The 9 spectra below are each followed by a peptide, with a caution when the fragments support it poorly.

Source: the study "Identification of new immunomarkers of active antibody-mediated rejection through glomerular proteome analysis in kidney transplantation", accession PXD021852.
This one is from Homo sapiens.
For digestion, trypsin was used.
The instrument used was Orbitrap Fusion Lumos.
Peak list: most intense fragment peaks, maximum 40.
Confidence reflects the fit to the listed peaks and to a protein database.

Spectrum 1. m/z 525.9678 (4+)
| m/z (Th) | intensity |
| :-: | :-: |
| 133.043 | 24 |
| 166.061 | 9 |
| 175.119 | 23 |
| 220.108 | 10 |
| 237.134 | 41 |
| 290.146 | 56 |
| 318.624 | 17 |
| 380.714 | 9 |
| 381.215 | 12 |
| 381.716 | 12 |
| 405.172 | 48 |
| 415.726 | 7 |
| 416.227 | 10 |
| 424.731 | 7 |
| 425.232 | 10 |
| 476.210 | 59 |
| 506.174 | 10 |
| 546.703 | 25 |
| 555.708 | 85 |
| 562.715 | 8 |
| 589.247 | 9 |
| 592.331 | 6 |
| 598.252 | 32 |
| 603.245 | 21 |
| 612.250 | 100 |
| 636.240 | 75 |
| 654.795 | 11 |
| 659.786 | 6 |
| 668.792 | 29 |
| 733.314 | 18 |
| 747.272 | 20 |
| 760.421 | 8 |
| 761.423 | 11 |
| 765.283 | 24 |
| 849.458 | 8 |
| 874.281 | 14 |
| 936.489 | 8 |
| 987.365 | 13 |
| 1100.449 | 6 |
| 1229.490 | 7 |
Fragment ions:
mz,ion
612.250,b10(2+)
555.708,b9(2+)
636.240,y5
476.210,y4
290.146,y2
405.172,y3
237.134,b2
668.792,b11(2+)
546.703,b9-H2O(2+)
765.283,y6
133.043,imm C(cam)
175.119,y1
603.245,b10-H2O(2+)
747.272,y6-H2O
733.314,b12(2+)
318.624,y5(2+)
659.786,b11-H2O(2+)
Peptide candidates:
1) VHTEC[Propionamide]C[Carbamidomethyl]HGDLLEC[Carbamidomethyl]ADDR | likely

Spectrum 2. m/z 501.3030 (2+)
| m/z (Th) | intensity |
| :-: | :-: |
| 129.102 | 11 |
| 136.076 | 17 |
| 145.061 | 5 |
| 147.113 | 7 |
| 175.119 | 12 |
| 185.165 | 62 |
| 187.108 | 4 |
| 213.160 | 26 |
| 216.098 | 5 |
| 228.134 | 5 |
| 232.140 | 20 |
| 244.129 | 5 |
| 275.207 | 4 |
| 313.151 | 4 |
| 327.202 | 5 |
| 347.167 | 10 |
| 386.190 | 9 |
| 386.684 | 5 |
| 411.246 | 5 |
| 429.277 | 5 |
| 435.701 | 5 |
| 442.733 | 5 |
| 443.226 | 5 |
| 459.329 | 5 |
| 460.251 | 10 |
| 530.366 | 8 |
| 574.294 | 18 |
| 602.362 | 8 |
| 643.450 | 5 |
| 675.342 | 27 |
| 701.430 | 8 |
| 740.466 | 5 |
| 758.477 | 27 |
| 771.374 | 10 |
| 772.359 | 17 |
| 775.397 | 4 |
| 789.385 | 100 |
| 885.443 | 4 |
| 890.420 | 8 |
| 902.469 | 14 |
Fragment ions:
mz,ion
758.477,y7
129.102,y1-H2O
530.366,y5
147.113,y1
740.466,y7-H2O
429.277,y8(2+)
643.450,y6
145.061,b2
244.129,b3
459.329,y4
275.207,y2
Peptide candidates:
1) SGVS[Formyl]LAALKK | possible

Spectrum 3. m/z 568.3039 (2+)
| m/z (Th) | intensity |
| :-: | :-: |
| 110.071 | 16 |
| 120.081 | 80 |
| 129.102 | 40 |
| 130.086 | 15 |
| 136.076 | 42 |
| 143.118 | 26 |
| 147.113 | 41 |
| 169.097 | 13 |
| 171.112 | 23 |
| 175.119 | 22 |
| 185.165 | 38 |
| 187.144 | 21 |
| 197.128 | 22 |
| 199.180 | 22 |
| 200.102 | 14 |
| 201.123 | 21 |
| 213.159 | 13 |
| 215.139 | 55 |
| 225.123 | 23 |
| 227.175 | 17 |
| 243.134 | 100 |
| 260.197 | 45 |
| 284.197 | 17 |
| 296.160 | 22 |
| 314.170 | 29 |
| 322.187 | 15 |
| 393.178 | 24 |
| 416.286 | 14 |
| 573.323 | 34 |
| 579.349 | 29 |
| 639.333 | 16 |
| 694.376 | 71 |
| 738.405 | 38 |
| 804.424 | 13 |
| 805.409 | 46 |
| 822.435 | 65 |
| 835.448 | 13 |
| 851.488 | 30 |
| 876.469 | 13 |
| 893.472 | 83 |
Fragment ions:
mz,ion
243.134,b2
893.472,y8
694.376,y6
822.435,y7
215.139,a2
805.409,y7-NH3
260.197,y2
136.076,imm Y
147.113,y1
129.102,y1-H2O
185.165,internal VL-CO
579.349,y5
314.170,b3
225.123,b2-H2O
296.160,b3-H2O
130.086,y1-NH3
200.102,internal AQ
416.286,y4
213.159,internal VL
804.424,y7-H2O
Peptide candidates:
1) T[Formyl]IAQDYGVLK | possible
2) [Formyl]-TIAQDYGVLK | possible
Positional isomers that this scan does not fully resolve.
Protein's organism: Homo sapiens

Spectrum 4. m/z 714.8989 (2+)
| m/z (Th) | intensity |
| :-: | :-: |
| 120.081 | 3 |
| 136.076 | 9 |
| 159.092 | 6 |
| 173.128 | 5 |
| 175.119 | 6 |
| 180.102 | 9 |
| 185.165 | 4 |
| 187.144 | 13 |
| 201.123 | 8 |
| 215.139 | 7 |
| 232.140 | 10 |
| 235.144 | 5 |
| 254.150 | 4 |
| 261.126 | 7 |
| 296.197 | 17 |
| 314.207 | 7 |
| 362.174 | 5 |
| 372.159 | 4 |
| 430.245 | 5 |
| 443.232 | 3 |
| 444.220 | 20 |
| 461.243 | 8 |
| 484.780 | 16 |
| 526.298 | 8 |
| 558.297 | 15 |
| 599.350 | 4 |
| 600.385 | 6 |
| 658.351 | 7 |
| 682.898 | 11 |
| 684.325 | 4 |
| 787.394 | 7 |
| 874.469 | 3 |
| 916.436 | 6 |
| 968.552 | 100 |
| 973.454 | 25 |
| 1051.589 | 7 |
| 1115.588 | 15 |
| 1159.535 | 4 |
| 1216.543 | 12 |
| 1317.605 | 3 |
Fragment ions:
mz,ion
968.552,y8
296.197,b3-H2O
484.780,y8(2+)
1115.588,y9
558.297,b5
187.144,internal TI-CO
682.898,p-CH4SO(2+)
461.243,b4
201.123,b2
314.207,b3
261.126,internal IM[Oxidation]
1051.589,y9-CH4SO
215.139,internal TI
600.385,y5
175.119,y1
362.174,internal TIM[Oxidation]
173.128,a2
254.150,internal PK[Formyl]
443.232,b4-H2O
Peptide candidates:
1) VTIM[Oxidation]PK[Formyl]DIQLAR | probable
Elemental formula: C62H109N17O19S | Calculated monoisotopic mass: 1427.7806 Da

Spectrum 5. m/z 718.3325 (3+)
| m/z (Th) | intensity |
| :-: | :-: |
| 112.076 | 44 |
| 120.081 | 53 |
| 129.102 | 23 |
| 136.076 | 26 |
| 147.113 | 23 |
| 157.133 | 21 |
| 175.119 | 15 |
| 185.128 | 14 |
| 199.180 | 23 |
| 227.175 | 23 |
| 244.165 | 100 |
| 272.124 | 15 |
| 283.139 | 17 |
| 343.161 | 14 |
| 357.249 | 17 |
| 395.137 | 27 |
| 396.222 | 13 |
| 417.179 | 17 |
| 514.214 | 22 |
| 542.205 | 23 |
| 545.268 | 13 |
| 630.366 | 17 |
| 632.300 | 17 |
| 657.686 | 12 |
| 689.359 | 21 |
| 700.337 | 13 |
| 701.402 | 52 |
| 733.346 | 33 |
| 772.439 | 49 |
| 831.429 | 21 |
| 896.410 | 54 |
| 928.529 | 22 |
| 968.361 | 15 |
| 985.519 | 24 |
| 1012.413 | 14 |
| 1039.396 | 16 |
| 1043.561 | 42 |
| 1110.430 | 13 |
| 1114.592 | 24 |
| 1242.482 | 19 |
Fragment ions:
mz,ion
244.165,y2
120.081,imm F
701.402,y6
772.439,y7
1043.561,y9
1114.592,y10
129.102,y1-H2O
199.180,internal LL-CO
227.175,internal LL
147.113,y1
928.529,y8
357.249,y3
630.366,y5
1039.396,b9
272.124,internal DK[Formyl]
968.361,b8
343.161,internal ADK[Formyl]
1110.430,b10
Peptide candidates:
1) AAFTEC[Carbamidomethyl]C[Carbamidomethyl]QAADK[Formyl]AAC[Carbamidomethyl]LLPK | probable
Elemental formula: C90H145N25O30S3 | Calculated monoisotopic mass: 2151.9751 Da | Protein's organism: Homo sapiens

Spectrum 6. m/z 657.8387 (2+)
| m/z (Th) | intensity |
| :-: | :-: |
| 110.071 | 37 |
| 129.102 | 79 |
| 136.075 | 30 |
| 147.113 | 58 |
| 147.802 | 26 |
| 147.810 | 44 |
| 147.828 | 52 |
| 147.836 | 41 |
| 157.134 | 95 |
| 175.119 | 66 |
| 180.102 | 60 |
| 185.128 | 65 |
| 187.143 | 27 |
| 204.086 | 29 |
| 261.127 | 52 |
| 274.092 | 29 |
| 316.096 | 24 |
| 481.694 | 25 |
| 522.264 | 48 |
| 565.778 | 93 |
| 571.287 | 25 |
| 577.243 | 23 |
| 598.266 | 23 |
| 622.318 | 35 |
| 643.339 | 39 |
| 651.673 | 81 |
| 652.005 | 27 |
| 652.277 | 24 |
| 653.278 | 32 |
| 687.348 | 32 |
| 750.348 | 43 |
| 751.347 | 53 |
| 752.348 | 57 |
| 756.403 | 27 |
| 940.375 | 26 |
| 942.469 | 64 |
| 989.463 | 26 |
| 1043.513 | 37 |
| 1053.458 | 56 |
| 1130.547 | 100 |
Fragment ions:
mz,ion
1130.547,y10
157.134,a2
565.778,y10(2+)
129.102,y1-H2O
185.128,b2
942.469,y8
147.113,y1
522.264,y9(2+)
1043.513,y9
622.318,y11(2+)
136.075,imm Y
756.403,y6
571.287,y5
Peptide candidates:
1) ALSTGEK[Carbamidomethyl]GFGYK | likely

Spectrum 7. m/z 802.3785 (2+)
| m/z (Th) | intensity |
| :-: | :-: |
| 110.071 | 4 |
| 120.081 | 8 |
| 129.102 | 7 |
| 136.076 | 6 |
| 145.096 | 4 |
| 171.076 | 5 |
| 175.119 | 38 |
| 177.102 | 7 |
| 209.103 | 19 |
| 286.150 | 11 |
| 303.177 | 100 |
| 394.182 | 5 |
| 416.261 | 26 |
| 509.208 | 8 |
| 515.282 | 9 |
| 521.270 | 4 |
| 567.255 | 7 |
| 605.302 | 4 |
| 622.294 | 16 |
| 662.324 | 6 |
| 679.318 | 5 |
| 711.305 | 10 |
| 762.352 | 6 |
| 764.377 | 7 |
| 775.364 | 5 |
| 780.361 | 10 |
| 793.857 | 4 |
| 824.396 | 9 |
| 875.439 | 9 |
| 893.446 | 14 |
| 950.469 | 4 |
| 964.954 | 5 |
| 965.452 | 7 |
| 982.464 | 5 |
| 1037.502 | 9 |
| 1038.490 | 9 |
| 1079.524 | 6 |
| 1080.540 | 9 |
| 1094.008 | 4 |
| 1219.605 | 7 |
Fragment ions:
mz,ion
303.177,y2
175.119,y1
416.261,y3
209.103,b2
622.294,b6
893.446,b9
286.150,y2-NH3
780.361,b8
711.305,y6
875.439,b9-H2O
824.396,y7
1037.502,b11
509.208,b5
567.255,y4
762.352,b8-H2O
679.318,b7
982.464,y9
394.182,b4
950.469,b10
793.857,p-NH3(2+)
110.071,imm H
Peptide candidates:
1) AHGQDLGTLGSC[Trioxidation]LQR | probable
Elemental formula: C63H106N22O25S | Calculated monoisotopic mass: 1602.7420 Da | Protein's organism: Homo sapiens

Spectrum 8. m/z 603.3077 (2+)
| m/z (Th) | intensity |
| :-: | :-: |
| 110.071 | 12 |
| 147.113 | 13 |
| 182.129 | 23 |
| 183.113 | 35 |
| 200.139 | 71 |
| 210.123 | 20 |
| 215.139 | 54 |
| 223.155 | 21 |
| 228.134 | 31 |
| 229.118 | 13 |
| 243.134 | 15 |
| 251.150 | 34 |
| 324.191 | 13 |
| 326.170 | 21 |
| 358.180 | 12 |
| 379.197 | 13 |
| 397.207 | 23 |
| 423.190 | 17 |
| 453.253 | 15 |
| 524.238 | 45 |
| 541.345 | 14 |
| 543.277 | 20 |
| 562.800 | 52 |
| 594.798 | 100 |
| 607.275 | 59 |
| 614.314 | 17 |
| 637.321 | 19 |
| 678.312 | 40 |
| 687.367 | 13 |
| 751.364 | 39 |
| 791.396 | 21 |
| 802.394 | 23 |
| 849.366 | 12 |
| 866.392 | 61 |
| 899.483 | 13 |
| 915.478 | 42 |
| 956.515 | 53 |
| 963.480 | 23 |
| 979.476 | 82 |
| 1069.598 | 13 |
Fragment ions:
mz,ion
594.798,p-NH3(2+)
607.275,y5
215.139,a2
678.312,y6
397.207,b4-H2O
963.480,y9
326.170,b3-H2O
791.396,y7
543.277,y5-CH4SO
423.190,y3
614.314,y6-CH4SO
243.134,b2
899.483,y9-CH4SO
147.113,y1
Peptide candidates:
1) EITALAPST[Formyl]M[Oxidation]K | likely
2) EITALAPS[Formyl]TM[Oxidation]K | unlikely
Positional isomers that this scan does not fully resolve.

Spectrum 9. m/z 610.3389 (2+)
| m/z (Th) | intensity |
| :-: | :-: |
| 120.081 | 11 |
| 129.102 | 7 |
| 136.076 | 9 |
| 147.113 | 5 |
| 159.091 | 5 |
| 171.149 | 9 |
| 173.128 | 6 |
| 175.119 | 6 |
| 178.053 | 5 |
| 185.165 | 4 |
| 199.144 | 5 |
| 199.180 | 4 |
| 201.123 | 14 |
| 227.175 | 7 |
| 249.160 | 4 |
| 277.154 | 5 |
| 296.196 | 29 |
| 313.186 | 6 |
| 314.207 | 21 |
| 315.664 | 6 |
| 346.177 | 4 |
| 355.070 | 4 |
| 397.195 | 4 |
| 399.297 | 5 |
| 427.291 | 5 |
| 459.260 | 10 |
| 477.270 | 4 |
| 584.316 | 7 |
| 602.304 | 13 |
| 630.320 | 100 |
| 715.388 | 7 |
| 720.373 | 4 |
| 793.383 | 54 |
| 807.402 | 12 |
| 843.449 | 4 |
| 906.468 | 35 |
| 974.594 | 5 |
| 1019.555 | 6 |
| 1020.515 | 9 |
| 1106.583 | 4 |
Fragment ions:
mz,ion
630.320,y6
793.383,y7
906.468,y8
296.196,b3-H2O
314.207,b3
201.123,b2
136.076,imm Y
227.175,internal IL
315.664,y6(2+)
173.128,a2
175.119,y1
1019.555,y9
399.297,a4
277.154,internal LY
427.291,b4
397.195,y7(2+)
477.270,internal SILY
1106.583,y10
199.180,internal IL-CO
249.160,internal LY-CO
Peptide candidates:
1) LSILYPAT[Formyl]TGR | possible
2) LSILYPATT[Formyl]GR | possible
Positional isomers that this scan does not fully resolve.
Protein's organism: Homo sapiens